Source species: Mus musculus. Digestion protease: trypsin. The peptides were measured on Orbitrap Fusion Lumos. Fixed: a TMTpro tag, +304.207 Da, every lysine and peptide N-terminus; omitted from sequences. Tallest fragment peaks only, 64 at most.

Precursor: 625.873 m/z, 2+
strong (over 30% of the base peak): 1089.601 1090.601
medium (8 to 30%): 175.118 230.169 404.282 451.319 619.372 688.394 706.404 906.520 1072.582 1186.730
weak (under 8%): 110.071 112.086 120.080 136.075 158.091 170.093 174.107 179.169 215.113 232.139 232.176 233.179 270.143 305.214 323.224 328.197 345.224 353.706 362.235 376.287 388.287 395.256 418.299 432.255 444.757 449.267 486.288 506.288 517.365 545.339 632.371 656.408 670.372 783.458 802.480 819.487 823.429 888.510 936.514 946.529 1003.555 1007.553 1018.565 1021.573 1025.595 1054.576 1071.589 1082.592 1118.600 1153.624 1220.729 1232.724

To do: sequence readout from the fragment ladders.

The precursor's neutral mass is 1249.731 Da, given m/z 625.873 and charge 2+.

y ions, from the C-terminus, starting at water plus a proton (19.018):
y1 175.118: +156.100 = R
y2 232.139: +57.021 = G
y3 345.224: +113.085 = L/I
y4 432.255: +87.031 = S
y5 545.339: +113.084 = L/I
y6 632.371: +87.032 = S
y8 802.480: +170.109 = a gap that could be A + V, or G + L/I
Interval from the last y ion to the full peptide (MH+): 448.26 = a gap that could be G + S, after taking off the terminal +304.21

Here is the b series, read from the N-terminus and starting from a proton (1.007):
b1 362.235: +361.228 = G with the terminal +304.21
b2 449.267: +87.032 = S
b3 506.288: +57.021 = G
b4 619.372: +113.084 = L/I
b5 706.404: +87.032 = S
b6 819.487: +113.083 = L/I
b7 906.520: +87.033 = S
From the last b ion up to MH+ less water: 326.21 = residues not identified by this step

The peptide in the match is GSGLSLSLGR, at 1249.731 Da by calculation. The steps do not tell L from I, so the letters chosen there are not shown by the ladders.

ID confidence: 0.99
Peaks accounted for: 112.086 [imm(R-NH3)] | 158.091 [y1-NH3] | 175.118 [y1] | 215.113 [y2-NH3] | 232.139 [y2] | 305.214 [cleaved tag] | 328.197 [y3-NH3] | 345.224 [y3] | 362.235 [b1] | 432.255 [y4] | 449.267 [b2] | 506.288 [b3] | 545.339 [y5] | 619.372 [b4] | 632.371 [y6] | 688.394 [b5-H2O] | 706.404 [b5] | 802.480 [y8] | 819.487 [b6] | 888.510 [b7-H2O] | 906.520 [b7]